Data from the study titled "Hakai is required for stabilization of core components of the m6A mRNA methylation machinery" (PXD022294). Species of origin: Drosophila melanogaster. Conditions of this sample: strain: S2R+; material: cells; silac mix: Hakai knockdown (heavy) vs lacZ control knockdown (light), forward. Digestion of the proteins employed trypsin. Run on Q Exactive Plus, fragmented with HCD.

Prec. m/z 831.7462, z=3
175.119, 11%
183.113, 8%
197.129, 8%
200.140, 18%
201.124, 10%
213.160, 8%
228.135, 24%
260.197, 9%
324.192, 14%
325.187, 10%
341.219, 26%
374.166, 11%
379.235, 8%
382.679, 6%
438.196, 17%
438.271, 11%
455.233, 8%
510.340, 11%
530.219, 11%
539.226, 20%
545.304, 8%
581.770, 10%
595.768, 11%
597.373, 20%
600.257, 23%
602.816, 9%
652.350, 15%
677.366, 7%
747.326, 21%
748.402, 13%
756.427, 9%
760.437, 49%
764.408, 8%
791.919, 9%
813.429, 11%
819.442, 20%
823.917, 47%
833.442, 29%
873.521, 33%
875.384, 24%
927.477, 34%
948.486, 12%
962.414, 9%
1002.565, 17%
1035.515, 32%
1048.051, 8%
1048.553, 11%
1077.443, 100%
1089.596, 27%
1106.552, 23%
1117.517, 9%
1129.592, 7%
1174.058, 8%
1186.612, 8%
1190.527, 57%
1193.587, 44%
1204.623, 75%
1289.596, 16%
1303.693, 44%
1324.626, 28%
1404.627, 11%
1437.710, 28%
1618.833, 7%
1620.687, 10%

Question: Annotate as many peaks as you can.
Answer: {"260.20": "y2", "510.34": "y4", "597.37": "y5", "760.44": "y6", "873.52": "y7", "1002.57": "y8", "1089.60": "y9", "545.30": "y9++", "1204.62": "y10", "602.82": "y10++", "1303.69": "y11", "652.35": "y11++", "1618.83": "y14", "600.26": "b4", "747.33": "b5", "374.17": "b5++", "875.38": "b6", "438.20": "b6++", "962.41": "b7", "1077.44": "b8", "539.23": "b8++", "1190.53": "b9", "595.77": "b9++", "1289.60": "b10", "1404.63": "b11", "1620.69": "b13", "1117.52": "b18++", "1174.06": "b19++", "1186.61": "y10-H2O", "530.22": "b8-H2O++", "213.16": "int(IV)"}

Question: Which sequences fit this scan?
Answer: RC[Nethylmaleimide]TNFQSDIVDSEIYSHLLK (prob. 99%)

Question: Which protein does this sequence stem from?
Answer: SD23213p (Fim-RD, D0IQI3), residues 292 to 311 (not unique: other genes encoding it, 2).

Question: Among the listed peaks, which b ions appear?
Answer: b4, b5, b6, b7, b8, b9, b10, b11, b13, b18 and b19.

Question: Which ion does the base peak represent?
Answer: Assignment for m/z 1077.443: b8, i.e. the first 8 residues (RCTNFQSD), charge 1+.

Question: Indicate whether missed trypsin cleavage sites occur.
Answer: Missed sites: 1, after R1.